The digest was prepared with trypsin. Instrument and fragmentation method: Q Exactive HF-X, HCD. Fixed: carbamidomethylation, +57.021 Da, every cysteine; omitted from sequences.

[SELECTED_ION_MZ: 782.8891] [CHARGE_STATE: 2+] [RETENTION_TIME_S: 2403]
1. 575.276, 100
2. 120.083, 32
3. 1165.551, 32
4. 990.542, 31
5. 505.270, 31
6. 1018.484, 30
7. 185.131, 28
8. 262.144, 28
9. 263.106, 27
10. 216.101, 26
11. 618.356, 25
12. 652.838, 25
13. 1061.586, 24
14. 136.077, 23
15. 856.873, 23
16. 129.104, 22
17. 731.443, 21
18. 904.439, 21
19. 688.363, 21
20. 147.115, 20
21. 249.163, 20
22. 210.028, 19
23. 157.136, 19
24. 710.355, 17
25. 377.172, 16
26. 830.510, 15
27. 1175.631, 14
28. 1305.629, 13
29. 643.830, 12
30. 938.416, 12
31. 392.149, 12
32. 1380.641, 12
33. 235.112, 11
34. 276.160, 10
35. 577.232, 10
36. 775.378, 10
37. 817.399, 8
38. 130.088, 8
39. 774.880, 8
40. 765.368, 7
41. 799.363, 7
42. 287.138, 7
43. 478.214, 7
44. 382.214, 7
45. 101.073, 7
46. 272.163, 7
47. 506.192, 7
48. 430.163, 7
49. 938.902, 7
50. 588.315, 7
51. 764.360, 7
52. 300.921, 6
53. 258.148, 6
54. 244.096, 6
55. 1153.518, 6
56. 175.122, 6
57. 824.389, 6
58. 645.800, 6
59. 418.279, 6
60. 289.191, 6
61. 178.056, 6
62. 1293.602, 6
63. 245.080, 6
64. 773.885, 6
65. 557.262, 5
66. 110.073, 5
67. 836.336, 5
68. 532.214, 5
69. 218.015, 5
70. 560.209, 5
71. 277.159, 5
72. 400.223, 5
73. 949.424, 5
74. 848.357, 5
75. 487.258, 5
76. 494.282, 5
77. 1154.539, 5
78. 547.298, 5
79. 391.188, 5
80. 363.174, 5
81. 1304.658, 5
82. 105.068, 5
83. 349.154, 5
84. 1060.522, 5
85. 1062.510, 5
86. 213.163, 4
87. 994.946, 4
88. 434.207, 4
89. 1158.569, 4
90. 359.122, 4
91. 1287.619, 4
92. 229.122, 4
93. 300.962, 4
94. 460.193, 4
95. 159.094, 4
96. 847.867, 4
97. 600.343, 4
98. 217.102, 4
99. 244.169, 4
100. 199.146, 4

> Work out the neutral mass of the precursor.
Multiplying (m/z − 1.00728) by 2 gives a neutral mass of 1563.764 Da.

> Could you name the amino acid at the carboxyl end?
It is lysine (K).

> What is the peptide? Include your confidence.
IASQFNSELPSDEK (prob. 0.99)

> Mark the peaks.
101.073	immonium Q
120.083	immonium F
129.104	y1-H2O
130.088	y1-NH3
147.115	y1
157.136	a2
185.131	b2
244.169	a3
258.148	y2-H2O
272.163	b3
276.160	y2
287.138	internal-ASQ
349.154	internal-FNS
363.174	internal-SQF
382.214	b4-H2O
391.188	y3
400.223	b4
434.207	internal-ASQF
478.214	y4
547.298	b5
557.262	y5-H2O
575.276	y5
688.363	y6
773.885	p-H2O(2+)
817.399	y7
904.439	y8
1018.484	y9
1165.551	y10
1293.602	y11
1380.641	y12
Probably mixed in: FDENACVIIKDDK, charge 2, m/z 783.89; its peaks: y2 262.144, b2 263.106, y3 377.172, b3 392.149, y4 505.270, b4 506.192, b5 577.232, y5 618.356, y6 731.443, y7 830.510, b7 836.336, b8 949.424, y8 990.542, y9 1061.586, b9 1062.510, y10 1175.631, b11 1305.629